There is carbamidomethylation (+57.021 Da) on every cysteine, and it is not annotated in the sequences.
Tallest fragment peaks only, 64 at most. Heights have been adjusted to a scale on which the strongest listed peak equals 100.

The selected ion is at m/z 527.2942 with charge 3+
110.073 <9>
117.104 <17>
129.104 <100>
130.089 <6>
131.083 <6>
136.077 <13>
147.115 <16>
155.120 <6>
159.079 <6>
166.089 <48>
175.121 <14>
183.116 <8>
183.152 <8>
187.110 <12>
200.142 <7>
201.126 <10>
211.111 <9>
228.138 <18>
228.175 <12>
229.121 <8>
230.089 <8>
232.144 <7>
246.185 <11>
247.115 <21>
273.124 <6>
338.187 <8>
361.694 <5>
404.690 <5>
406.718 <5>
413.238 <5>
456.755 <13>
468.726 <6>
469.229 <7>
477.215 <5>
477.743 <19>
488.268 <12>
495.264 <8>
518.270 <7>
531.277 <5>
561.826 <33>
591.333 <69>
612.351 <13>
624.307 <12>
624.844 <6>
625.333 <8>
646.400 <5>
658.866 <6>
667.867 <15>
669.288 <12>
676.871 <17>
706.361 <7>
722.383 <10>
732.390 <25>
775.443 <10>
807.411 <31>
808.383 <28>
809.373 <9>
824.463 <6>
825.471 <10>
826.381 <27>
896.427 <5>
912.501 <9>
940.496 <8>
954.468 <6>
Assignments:
y1 +R	175.121
y5	646.400
y6 +E	775.443
y7 +H	912.501
y7(2+)	456.755
y9(2+) +PL	561.826
y10(2+) +T	612.351
y11(2+) +E	676.871
b2 +VQ	228.138
y11-18(2+)	667.867
y12-17(2+)	732.390
b2-17	211.111
a2	200.142
Imm-H	110.073
Possible peptides: {"VQETPLHEELTKR": "very high, 99%"}
Molecular formula: C68H114N20O23
Precursor mass error: +15.3 ppm
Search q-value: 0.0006
From protein: DNA-binding response regulator (liaR, A0A1D2LZD5)
Residues: 140-152
Order taken from the database: V1-Q2, P5-L6, E9-K12

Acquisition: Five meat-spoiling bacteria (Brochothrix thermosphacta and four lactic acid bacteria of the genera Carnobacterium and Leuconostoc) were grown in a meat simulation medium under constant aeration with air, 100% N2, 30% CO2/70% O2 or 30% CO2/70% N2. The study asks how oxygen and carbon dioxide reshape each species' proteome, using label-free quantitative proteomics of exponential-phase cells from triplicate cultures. Sample conditions: material: bacterial cells; medium: meat simulation medium; time: exponential growth phase. Proteins were digested with trypsin. Instrument used: Q Exactive HF-X. Fragmentation used: HCD.